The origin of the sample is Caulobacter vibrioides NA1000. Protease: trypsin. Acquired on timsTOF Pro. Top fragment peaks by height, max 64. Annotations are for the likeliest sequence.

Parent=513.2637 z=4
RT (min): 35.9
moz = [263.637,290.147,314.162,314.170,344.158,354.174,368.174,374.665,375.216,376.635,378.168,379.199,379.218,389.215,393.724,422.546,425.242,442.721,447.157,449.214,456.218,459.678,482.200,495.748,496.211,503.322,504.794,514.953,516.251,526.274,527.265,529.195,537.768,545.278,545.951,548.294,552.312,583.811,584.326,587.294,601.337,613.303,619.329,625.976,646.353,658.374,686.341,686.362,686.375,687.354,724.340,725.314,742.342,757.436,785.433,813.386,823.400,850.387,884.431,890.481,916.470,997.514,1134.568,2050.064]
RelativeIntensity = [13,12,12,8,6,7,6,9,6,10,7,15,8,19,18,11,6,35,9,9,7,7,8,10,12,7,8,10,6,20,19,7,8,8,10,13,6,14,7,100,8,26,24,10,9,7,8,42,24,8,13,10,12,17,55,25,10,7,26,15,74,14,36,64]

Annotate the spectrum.
290.147  y2
389.215  y3
526.274  y4
263.637  y4++
613.303  y5
742.342  y6
813.386  y7
884.431  y8
442.721  y8++
997.514  y9
1134.568  y10
422.546  y11+++
375.216  b3
587.294  b5
686.362  b6
785.433  b7
916.470  b8
527.265  b9++
583.811  b10++
619.329  b11++
625.976  b17+++
724.340  y6-H2O
725.314  y6-NH3
757.436  a7
314.170  internal-DVV
368.174  internal-VMH

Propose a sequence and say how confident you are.
* AFRPDVVMHLAAESHVDR (99%)

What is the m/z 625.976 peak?
The signal at m/z 625.976 is annotated b17+++: the first 17 residues (AFRPDVVMHLAAESHVD), charge 3+.

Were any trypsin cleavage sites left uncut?
No missed sites.

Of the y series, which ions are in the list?
y2, y3, y4, y5, y6, y7, y8, y9, y10 and y11.